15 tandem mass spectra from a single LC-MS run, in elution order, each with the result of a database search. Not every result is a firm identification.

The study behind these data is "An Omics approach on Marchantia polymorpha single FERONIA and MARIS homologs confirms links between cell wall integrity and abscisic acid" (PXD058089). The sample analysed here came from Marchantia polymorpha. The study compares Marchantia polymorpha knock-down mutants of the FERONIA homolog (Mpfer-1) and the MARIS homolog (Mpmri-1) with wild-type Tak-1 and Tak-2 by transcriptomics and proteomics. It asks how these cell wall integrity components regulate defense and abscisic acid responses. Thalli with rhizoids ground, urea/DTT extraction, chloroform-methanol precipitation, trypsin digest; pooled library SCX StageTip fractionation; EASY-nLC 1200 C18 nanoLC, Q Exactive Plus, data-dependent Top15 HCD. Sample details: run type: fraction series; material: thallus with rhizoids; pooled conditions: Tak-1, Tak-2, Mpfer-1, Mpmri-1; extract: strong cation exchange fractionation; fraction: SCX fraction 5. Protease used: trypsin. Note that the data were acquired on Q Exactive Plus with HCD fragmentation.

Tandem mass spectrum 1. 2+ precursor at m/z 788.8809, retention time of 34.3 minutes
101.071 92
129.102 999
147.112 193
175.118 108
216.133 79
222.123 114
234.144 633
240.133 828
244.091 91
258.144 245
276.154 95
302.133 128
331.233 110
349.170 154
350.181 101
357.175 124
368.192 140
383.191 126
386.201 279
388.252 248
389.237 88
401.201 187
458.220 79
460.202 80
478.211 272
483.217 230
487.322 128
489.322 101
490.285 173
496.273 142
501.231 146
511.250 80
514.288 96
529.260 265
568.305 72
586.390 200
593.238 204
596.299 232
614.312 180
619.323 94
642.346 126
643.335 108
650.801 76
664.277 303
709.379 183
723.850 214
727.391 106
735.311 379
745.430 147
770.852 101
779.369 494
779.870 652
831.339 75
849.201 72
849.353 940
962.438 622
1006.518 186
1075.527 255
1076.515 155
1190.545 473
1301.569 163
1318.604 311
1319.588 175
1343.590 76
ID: EKQDLINAADEDSK picked at isotope +1 (99%)
Fragment assignments:
ion	m/z
imm(Q)	101.07
y1-H2O	129.10
y1	147.11
y2-H2O	216.13
y2	234.14
b2-H2O	240.13
internal QD	244.09
b2	258.14
y3	349.17
internal QDL	357.18
b3-H2O	368.19
b3	386.20
y4-H2O	460.20
y4	478.21
b4-H2O	483.22
b4	501.23
y10-H2O²⁺	529.26
y5	593.24
b5-H2O	596.30
b5	614.31
y12-H2O²⁺	650.80
y6	664.28
b6-H2O	709.38
y13²⁺	723.85
b6	727.39
y7	735.31
precursor-H2O²⁺	779.37
precursor-NH3²⁺	779.87
y8-H2O	831.34
y8	849.35
y9	962.44
y10	1075.53
y11	1190.55
y12-NH3	1301.57
y12	1318.60

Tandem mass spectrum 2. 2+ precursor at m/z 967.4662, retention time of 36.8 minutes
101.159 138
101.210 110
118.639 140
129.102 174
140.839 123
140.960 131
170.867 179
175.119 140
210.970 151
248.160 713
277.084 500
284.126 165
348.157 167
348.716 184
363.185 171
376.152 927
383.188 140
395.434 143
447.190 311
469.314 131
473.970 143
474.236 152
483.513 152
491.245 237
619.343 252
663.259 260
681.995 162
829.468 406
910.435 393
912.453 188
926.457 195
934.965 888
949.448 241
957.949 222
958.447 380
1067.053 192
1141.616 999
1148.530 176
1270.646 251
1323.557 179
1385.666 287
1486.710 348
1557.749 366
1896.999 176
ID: M[Oxidation]EVATDEPNTPIKQDTK picked at isotope +1 (99%)
Fragment assignments:
ion	m/z
y1-H2O	129.10
y2	248.16
b2	277.08
a3	348.16
y3	363.19
b3	376.15
b4-CH4SO	383.19
b4	447.19
y4	491.25
y5	619.34
b6	663.26
y7	829.47
precursor-CH4SO²⁺	934.97
precursor-H2O²⁺	957.95
precursor-NH3²⁺	958.45
y10	1141.62
y11	1270.65
y12	1385.67
y13	1486.71
y14	1557.75

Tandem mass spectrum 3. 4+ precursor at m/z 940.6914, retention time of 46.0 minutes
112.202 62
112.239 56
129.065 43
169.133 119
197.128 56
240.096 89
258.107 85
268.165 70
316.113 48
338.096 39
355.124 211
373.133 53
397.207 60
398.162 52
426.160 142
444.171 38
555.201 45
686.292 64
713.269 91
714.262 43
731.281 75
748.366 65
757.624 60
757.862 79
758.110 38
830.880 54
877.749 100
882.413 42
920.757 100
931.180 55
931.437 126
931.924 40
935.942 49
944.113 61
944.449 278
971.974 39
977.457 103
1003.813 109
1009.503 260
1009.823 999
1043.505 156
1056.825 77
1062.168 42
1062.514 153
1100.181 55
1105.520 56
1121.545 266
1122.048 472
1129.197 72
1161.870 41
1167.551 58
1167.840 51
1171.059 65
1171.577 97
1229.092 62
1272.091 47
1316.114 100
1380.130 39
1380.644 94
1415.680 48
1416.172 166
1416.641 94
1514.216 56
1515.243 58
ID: EQDAEGTPVAESSDVPTTGPKPSSSSPSREPAEGASSK picked at isotope +3 (90%)
Fragment assignments:
ion	m/z
b2-H2O	240.10
b2	258.11
internal PVA	268.17
internal DAE	316.11
b3-H2O	355.12
b3	373.13
internal PVAE	397.21
b4-H2O	426.16
b4	444.17
b5-H2O	555.20
b7-H2O	713.27
b7-NH3	714.26
b7	731.28
y17²⁺	830.88
y29³⁺	944.11
y29³⁺ iso1	944.45
y20²⁺	971.97
y33³⁺	1062.17
y23²⁺	1121.55
y23²⁺ iso1	1122.05
y26²⁺	1272.09
y28²⁺	1380.13
y29²⁺	1415.68
y29²⁺ iso1	1416.17

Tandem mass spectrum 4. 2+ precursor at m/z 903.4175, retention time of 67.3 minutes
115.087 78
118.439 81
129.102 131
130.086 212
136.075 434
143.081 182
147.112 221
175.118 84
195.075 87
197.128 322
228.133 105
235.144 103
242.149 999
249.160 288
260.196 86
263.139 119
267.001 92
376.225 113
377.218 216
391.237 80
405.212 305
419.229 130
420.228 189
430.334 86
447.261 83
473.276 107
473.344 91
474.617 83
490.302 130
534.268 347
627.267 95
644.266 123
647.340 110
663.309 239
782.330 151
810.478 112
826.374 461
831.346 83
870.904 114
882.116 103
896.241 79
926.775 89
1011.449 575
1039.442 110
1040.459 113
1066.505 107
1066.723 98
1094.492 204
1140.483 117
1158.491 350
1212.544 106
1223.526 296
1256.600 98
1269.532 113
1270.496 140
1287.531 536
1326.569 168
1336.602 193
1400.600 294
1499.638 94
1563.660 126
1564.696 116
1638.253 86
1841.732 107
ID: AAVYLEM[Oxidation]GQYENC[Carbamidomethyl]IK picked at isotope +1 (99%)
Fragment assignments:
ion	m/z
a2	115.09
y1-H2O	129.10
y1-NH3	130.09
imm(Y)	136.08
b2	143.08
y1	147.11
internal VY-CO	235.14
b3	242.15
y2	260.20
internal VY	263.14
internal VYL	376.23
a4	377.22
b4	405.21
y3	420.23
internal AVYL	447.26
y4	534.27
y10²⁺	644.27
b6	647.34
y5	663.31
y6	826.37
y8	1011.45
y9-CH4SO	1094.49
y9-H2O	1140.48
y9	1158.49
y10-CH4SO	1223.53
y10-H2O	1269.53
y10-NH3	1270.50
y10	1287.53
y11	1400.60
y12	1563.66

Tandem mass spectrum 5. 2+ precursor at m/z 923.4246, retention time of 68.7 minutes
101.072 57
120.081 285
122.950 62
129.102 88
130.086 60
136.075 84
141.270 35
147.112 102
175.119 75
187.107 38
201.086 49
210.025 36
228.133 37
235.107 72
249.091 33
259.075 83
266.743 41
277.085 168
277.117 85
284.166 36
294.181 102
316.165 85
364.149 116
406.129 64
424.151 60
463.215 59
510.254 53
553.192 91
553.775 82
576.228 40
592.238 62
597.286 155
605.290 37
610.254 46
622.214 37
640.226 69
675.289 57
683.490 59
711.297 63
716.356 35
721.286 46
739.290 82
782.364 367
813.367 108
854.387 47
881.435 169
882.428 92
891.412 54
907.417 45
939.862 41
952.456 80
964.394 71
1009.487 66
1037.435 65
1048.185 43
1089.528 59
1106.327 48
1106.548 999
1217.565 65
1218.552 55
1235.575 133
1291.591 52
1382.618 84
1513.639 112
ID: VSFEM[Oxidation]EPGAVGQSTDFK picked at isotope +1 (99%)
Fragment assignments:
ion	m/z
imm(Q)	101.07
imm(F)	120.08
y1-H2O	129.10
y1-NH3	130.09
y1	147.11
b2	187.11
internal GAV	228.13
internal SF	235.11
internal EM[Oxidation]-CO	249.09
internal EM[Oxidation]-H2O	259.08
internal EM[Oxidation]	277.09
internal FE	277.12
y2	294.18
b3-H2O	316.17
internal SFE	364.15
internal EM[Oxidation]E	406.13
internal FEM[Oxidation]	424.15
b4	463.22
y4	510.25
internal FEM[Oxidation]E	553.19
y11²⁺	553.78
b5-H2O	592.24
y5	597.29
b5	610.25
a6	711.30
b6-H2O	721.29
b6	739.29
y7	782.36
y8	881.44
y9	952.46
b9	964.39
y10	1009.49
y11-NH3	1089.53
y11	1106.55
y12-H2O	1217.57
y12-NH3	1218.55
y12	1235.58
y13	1382.62

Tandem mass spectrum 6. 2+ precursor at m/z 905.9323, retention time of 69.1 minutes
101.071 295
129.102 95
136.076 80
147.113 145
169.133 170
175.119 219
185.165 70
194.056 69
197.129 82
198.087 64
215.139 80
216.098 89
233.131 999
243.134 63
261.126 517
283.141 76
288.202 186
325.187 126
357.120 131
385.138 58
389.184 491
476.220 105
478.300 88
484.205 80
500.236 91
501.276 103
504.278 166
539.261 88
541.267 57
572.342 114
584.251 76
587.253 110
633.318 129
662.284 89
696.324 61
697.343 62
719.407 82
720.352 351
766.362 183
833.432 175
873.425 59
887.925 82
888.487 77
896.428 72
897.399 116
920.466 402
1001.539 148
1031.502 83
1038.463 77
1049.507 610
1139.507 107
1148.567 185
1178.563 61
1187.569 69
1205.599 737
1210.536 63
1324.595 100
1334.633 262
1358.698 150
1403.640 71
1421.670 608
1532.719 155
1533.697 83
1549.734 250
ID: M[Oxidation]IQSEGVESLSESELR picked at isotope +1 (99%)
Fragment assignments:
ion	m/z
imm(Q)	101.07
y1	175.12
b2-CH4SO	197.13
internal QS-H2O	198.09
internal EL-CO	215.14
internal QS	216.10
a2	233.13
internal EL	243.13
b2	261.13
y2	288.20
b3-CH4SO	325.19
b3	389.18
b4	476.22
y4	504.28
b5-H2O	587.25
y5	633.32
b6	662.28
y6	720.35
y14-H2O²⁺	766.36
y7	833.43
precursor-CH4SO²⁺	873.43
precursor-H2O²⁺	896.43
y8	920.47
y9-H2O	1031.50
y9	1049.51
y10	1148.57
y11	1205.60
y12	1334.63
y13	1421.67
y14	1549.73

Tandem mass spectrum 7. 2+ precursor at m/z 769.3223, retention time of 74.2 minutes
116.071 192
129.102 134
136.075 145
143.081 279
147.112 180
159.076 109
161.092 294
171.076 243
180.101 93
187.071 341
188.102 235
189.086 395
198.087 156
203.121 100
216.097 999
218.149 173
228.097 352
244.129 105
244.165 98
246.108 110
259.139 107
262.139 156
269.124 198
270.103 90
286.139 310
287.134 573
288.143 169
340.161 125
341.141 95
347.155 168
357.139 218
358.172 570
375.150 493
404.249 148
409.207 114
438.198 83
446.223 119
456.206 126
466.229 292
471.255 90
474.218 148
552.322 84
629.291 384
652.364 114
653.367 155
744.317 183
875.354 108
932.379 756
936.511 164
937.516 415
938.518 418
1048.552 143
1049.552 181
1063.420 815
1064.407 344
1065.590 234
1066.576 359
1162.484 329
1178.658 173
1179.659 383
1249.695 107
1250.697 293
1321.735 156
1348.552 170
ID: STGEVMGMDYGFDK picked at isotope +1 (99%)
Fragment assignments:
ion	m/z
y1-H2O	129.10
imm(Y)	136.08
y1	147.11
a2	161.09
b2-H2O	171.08
b2	189.09
b3-H2O	228.10
y2-H2O	244.13
b3	246.11
y2	262.14
internal GEV	286.14
a4	347.16
b4-H2O	357.14
b4	375.15
y3	409.21
a5	446.22
b5-H2O	456.21
y4	466.23
b5	474.22
y5	629.29
y6	744.32
y7	875.35
y8	932.38
y9	1063.42
y10	1162.48
y12	1348.55

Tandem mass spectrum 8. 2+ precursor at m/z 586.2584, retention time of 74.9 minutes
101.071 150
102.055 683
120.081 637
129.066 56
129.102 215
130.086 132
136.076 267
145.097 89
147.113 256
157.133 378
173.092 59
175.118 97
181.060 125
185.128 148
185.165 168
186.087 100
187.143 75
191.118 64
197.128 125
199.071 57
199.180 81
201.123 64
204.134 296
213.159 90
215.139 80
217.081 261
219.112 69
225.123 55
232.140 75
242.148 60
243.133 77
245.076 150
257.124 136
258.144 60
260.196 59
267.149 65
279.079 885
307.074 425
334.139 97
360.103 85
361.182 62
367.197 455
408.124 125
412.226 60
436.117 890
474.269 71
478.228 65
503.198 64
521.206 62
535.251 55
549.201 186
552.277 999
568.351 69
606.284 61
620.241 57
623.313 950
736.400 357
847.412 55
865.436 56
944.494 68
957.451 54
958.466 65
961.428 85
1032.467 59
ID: C[Pyro-carbamidomethyl]YELAGQYGK (75%)
Fragment assignments:
ion	m/z
imm(Q)	101.07
imm(E)	102.06
internal AG	129.07
y1-H2O	129.10
y1-NH3	130.09
imm(Y)	136.08
y1	147.11
internal LA-CO	157.13
internal LA	185.13
internal GQ	186.09
y2	204.13
internal EL-CO	215.14
internal EL-H2O	225.12
internal LAG	242.15
internal EL	243.13
internal AGQ	257.12
a2	279.08
b2	307.07
y3	367.20
a3	408.12
b3	436.12
y4-NH3	478.23
a4	521.21
y5-NH3	535.25
b4	549.20
y5	552.28
y6-NH3	606.28
b5	620.24
y6	623.31
y7	736.40
y8	865.44

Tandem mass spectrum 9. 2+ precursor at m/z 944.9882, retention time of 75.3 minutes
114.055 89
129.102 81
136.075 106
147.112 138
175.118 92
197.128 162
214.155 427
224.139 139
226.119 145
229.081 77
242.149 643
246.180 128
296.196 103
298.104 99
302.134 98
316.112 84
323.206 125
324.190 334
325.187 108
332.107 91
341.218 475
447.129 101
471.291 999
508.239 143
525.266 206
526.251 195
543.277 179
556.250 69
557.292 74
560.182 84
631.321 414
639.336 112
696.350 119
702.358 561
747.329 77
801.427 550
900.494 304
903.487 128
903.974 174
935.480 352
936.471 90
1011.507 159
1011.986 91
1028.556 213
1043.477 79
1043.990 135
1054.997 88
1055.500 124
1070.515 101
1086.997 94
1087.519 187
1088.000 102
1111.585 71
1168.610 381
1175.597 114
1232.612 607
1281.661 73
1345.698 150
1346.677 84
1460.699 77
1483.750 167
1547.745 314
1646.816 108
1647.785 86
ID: QLVSDIGM[Oxidation]QVVAC[Carbamidomethyl]PQVK picked at isotope +1 (99%)
Fragment assignments:
ion	m/z
y1-H2O	129.10
y1	147.11
a2	214.16
b2-H2O	224.14
internal PQ	226.12
b2	242.15
y2	246.18
internal VSD	302.13
b3-H2O	323.21
b3-NH3	324.19
internal PQV	325.19
b3	341.22
y4	471.29
b5-H2O	525.27
b5-NH3	526.25
b5	543.28
y5	631.32
b6-NH3	639.34
b7-NH3	696.35
y6	702.36
y7	801.43
y8	900.49
precursor-H2O²⁺	935.48
y9	1028.56
b10-NH3	1070.52
y10-CH4SO	1111.59
b11-H2O	1168.61
y10	1175.60
y11	1232.61
y12	1345.70
y14-CH4SO	1483.75
y14	1547.75
y15	1646.82

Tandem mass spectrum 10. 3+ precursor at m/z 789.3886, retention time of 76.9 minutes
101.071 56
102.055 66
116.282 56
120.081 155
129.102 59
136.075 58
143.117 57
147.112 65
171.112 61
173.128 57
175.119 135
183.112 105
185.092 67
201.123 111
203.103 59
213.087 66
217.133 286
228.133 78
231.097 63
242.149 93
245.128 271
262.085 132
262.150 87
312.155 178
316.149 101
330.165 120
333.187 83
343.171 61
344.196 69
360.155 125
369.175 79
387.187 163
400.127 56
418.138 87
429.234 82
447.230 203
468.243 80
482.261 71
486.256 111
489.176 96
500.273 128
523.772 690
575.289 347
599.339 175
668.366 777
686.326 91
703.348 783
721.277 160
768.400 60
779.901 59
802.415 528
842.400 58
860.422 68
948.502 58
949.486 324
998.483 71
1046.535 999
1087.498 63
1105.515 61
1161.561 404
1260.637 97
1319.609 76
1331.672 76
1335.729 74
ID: ISEVAVNM[Oxidation]SSAVDPFVQQNASR picked at isotope +1 (99%)
Fragment assignments:
ion	m/z
imm(Q)	101.07
imm(E)	102.06
imm(F)	120.08
internal VA-CO	143.12
internal VA	171.11
a2	173.13
y1	175.12
b2-H2O	183.11
internal DP-CO	185.09
b2	201.12
internal DP	213.09
internal PF-CO	217.13
internal VQ	228.13
internal PF	245.13
internal NM[Oxidation]	262.09
y2	262.15
b3-H2O	312.16
internal SEV	316.15
b3	330.17
y3	333.19
y6-H2O²⁺	343.17
internal PFV	344.20
internal DPF	360.16
internal SEVA	387.19
b4	429.23
y4	447.23
b5-H2O	482.26
b5	500.27
y9²⁺	523.77
y5	575.29
b6	599.34
y6-NH3	686.33
y6	703.35
y7	802.42
b8-H2O	842.40
b8	860.42
y8	949.49
y9	1046.54
b11-H2O	1087.50
b11	1105.52
y10	1161.56
y11	1260.64
b13	1319.61
y12	1331.67

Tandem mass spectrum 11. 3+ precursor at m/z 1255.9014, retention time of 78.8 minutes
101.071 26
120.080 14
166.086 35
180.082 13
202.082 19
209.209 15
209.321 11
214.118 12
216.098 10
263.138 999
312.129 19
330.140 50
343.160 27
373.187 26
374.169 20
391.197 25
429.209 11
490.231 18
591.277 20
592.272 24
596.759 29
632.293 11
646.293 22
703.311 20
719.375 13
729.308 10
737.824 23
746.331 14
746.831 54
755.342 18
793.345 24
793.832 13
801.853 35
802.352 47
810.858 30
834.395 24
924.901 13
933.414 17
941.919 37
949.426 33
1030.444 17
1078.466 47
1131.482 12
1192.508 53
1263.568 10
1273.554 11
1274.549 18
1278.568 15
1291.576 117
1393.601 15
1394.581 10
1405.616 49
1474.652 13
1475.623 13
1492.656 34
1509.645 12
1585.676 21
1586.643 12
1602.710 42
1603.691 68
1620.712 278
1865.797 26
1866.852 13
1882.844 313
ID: RMDGWHRANGQAQHRPEDYQHC[Carbamidomethyl]AC[Carbamidomethyl]GGPQTSVR picked at isotope +3 (50%); else RMDGWHRAN[Deamidated]GQAQHRPEDYQHC[Carbamidomethyl]AC[Carbamidomethyl]GGPQTSVR picked at isotope +2 (10%)
The 1 Da shift has two readings: isotope or deamidation.
Fragment assignments under the best match:
ion	m/z
imm(Q)	101.07
b10²⁺	591.28
y11²⁺	596.76
b11-H2O²⁺	646.29
y13²⁺	729.31
b13-NH3²⁺	746.33
b13-NH3²⁺ iso1	746.83
y14-H2O²⁺	801.85
y14-NH3²⁺	802.35
y14²⁺	810.86
y11	1192.51
y22²⁺	1291.58
y14-H2O	1602.71
y14-NH3	1603.69
y14	1620.71

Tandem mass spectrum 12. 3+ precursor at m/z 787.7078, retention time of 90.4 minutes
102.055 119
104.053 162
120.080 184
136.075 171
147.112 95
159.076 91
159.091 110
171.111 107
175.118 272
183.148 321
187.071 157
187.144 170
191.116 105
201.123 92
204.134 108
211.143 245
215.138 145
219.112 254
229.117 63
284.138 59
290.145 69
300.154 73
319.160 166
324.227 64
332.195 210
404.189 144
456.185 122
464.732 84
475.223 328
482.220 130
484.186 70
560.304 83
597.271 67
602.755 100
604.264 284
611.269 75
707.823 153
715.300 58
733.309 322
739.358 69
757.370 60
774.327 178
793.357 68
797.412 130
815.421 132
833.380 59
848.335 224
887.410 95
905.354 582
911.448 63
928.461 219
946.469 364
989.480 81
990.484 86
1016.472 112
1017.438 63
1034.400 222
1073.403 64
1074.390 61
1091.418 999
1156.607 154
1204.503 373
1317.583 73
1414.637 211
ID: FAILDGPTMPIIGEGDEEANDR picked at isotope +1 (99%)
Fragment assignments:
ion	m/z
imm(E)	102.06
imm(M)	104.05
imm(F)	120.08
internal GE-CO	159.08
internal IG	171.11
y1	175.12
internal PI-CO	183.15
internal GE	187.07
a2	191.12
internal LD-CO	201.12
internal PI	211.14
b2	219.11
internal LD	229.12
y2	290.15
internal IGE	300.15
internal PII	324.23
b3	332.20
y3	404.19
y4	475.22
b5	560.30
y11²⁺	602.76
y5	604.26
y13²⁺	707.82
y6-H2O	715.30
y6	733.31
b8-H2O	797.41
b8	815.42
y7	848.34
y8	905.35
b9-H2O	928.46
b9	946.47
y9	1034.40
y10-H2O	1073.40
y10-NH3	1074.39
y10	1091.42
b11	1156.61
y11	1204.50
y12	1317.58
y13	1414.64

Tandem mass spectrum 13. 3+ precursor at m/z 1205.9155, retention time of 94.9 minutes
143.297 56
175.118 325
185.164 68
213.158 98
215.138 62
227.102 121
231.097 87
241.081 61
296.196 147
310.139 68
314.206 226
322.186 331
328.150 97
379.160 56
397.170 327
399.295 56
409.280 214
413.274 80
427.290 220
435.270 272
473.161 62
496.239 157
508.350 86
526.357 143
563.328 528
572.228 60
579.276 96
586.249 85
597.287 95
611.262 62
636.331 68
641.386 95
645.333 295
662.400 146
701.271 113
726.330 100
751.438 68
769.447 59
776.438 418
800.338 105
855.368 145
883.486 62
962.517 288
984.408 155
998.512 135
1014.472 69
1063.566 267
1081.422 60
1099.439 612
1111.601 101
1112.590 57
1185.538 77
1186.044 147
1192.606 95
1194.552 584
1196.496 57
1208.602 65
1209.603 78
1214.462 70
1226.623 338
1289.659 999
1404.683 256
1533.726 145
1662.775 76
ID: LVTIVDQNDIDPPSDVTEEEDPETWNVQLFR picked at isotope +2 (99%)
Fragment assignments:
ion	m/z
y1	175.12
a2	185.16
b2	213.16
internal TI	215.14
internal PE	227.10
internal TE	231.10
b3-H2O	296.20
internal DPP	310.14
b3	314.21
y2	322.19
internal PET	328.15
internal DPPS	397.17
a4	399.30
b4-H2O	409.28
internal VTIV	413.27
b4	427.29
y3	435.27
internal DQND	473.16
internal PPSDV	496.24
b5-H2O	508.35
b5	526.36
y4	563.33
internal PPSDVT	597.29
y10-H2O²⁺	636.33
b6	641.39
y10²⁺	645.33
y5	662.40
b7-H2O	751.44
b7	769.45
y6	776.44
b8	883.49
y7	962.52
b9	998.51
y8	1063.57
b10	1111.60
y20-H2O²⁺	1185.54
y20-NH3²⁺	1186.04
y9	1192.61
y20²⁺	1194.55
b11-H2O	1208.60
b11-NH3	1209.60
b11	1226.62
y10	1289.66
y11	1404.68
y12	1533.73
y13	1662.78

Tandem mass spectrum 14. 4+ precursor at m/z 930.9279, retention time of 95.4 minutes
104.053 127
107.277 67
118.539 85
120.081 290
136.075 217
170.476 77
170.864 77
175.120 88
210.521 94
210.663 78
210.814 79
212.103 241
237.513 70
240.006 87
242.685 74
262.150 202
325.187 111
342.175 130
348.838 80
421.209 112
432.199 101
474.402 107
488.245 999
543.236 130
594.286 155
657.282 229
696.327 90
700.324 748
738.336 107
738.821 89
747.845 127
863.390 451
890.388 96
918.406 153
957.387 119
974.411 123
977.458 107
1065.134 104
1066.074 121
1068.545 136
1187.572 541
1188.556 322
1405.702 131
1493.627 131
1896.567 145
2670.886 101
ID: LDANENPYGPPPEVM[Oxidation]EALGNMQFPNIYPDPESR picked at isotope +3 (40%); else LDANENPYGPPPEVMEALGNM[Oxidation]QFPNIYPDPESR picked at isotope +3 (40%)
Positional isomers that this scan does not fully resolve.
Fragment assignments under the best match:
ion	m/z
imm(M)	104.05
imm(F)	120.08
imm(Y)	136.08
y1	175.12
internal NP	212.10
y2	262.15
internal PNI	325.19
internal PPPE	421.21
y7²⁺	432.20
y4	488.25
b5	543.24
y10²⁺	594.29
b6	657.28
y6	700.32
y7	863.39
b9-NH3	957.39
b9	974.41
y10	1187.57

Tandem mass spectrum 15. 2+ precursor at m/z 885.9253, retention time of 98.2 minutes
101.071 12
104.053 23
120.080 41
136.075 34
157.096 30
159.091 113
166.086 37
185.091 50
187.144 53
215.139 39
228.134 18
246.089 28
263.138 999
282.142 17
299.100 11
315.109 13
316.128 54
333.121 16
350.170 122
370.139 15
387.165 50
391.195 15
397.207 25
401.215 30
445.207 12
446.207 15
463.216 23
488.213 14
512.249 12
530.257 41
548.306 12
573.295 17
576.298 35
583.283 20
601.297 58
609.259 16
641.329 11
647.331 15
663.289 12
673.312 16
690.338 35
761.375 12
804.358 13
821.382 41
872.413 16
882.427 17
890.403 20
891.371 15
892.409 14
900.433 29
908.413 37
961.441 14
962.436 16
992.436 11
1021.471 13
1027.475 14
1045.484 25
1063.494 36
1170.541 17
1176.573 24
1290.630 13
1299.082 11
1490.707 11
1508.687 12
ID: TLWEAPTTYINMSPF (99%)
Fragment assignments:
ion	m/z
imm(M)	104.05
imm(F)	120.08
imm(Y)	136.08
internal SP-CO	157.10
imm(W)	159.09
y1	166.09
internal SP	185.09
a2	187.14
b2	215.14
internal IN	228.13
internal NM	246.09
y2	263.14
internal NMS-H2O	315.11
internal WE	316.13
internal NMS	333.12
y3	350.17
internal WEA	387.17
internal YIN	391.20
b3	401.22
internal INMS	446.21
internal PTTY	463.22
b4-H2O	512.25
b4	530.26
a5	573.30
internal PTTYI	576.30
b5-H2O	583.28
b5	601.30
y6-H2O	690.34
b8-H2O	882.43
b8	900.43
b9-H2O	1045.48
b9	1063.49
y10	1170.54
b10	1176.57
b11	1290.63
b13-H2O	1490.71
b13	1508.69